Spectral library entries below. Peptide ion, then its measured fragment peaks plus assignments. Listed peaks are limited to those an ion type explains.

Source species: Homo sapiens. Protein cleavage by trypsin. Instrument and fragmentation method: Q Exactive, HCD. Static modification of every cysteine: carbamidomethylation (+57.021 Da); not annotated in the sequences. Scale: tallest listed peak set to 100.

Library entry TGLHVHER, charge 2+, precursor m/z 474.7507
110.071  100 immonium H
112.087  4 immonium R-NH3
131.081  5 a2
157.107  2 y1-H2O
158.091  4 y1-NH3
159.076  12 b2
175.118  40 y1
209.139  16 HV-CO internal
223.153  4 LH-CO internal
237.133  17 HV internal
239.113  3 HE-CO internal
249.097  3 HE-H2O internal
251.149  4 LH internal
254.149  2 b3-H2O
267.108  8 HE internal
272.160  2 b3
287.134  2 y2-NH3
304.161  9 y2
308.170  4 GLH internal
339.176  39 y5++
366.177  3 VHE internal
395.718  7 y6++
409.217  11 b4
424.191  6 y3-NH3
424.228  5 y7++
441.218  40 y3
465.746  6 parent-H2O++
480.289  2 a5
508.286  7 b5
523.262  4 y4-NH3
540.287  45 y4
645.343  2 b6
660.319  2 y5-NH3
677.344  27 y5
774.389  3 b7
790.427  3 y6
Match probability: 0.99